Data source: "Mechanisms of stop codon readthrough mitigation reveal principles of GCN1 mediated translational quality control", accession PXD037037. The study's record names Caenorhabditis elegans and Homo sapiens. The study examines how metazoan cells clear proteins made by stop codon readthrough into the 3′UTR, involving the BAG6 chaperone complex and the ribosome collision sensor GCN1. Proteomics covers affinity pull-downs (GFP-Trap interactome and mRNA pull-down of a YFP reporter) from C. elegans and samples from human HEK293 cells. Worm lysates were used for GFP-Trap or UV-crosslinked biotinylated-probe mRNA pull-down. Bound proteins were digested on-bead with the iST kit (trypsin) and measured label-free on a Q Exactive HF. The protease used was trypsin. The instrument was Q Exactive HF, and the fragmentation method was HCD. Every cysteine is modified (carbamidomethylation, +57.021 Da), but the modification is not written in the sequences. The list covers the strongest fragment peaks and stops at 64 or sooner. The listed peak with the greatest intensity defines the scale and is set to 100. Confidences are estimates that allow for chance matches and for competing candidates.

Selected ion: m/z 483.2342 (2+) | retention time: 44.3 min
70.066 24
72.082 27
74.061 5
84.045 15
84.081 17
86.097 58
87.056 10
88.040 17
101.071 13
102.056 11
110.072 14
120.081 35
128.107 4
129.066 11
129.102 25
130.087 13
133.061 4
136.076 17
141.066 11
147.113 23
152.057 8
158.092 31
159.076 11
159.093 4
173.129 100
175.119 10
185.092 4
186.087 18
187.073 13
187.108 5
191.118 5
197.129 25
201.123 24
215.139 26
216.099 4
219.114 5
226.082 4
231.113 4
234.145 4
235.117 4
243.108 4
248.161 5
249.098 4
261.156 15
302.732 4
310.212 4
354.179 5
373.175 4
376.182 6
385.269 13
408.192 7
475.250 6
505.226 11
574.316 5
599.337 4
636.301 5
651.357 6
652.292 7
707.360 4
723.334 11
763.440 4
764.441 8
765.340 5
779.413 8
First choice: SIEDLCTK
Confidence in the match: firm
PTMs: only the fixed ones; Elemental formula: C39H68N10O16S; Theoretical neutral mass: 964.4535 Da; Precursor error: +0.3 ppm; Share of listed intensity explained: 40%; Bond coverage: 5 of 7; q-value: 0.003; Protein match: Developmentally-regulated GTP-binding protein 1 (CELE_T28D6.6, G5EGL2); Position in protein: 315-322; Species: Caenorhabditis elegans; Observed mass: 964.454 Da; Order not fixed by the main ion series: S1-I2, D4-L5
Annotation: T immonium at 74.061, E-H2O immonium at 84.045, K-NH3 immonium at 84.081, L/I immonium at 86.097, D immonium at 88.040, E immonium at 102.056, y1-H2O at 129.102, y1-NH3 at 130.087, y1 at 147.113, a2 at 173.129, b2 at 201.123, y2 at 248.161, y3 at 408.192, y5 at 636.301, y6 at 765.340
Likely co-fragmented peptide: NAGFVVDGGK (2+, m/z 482.25): b2 at 186.087, b3 at 243.108, y3 at 261.156, y4 at 376.182, y5 at 475.250, y6 at 574.316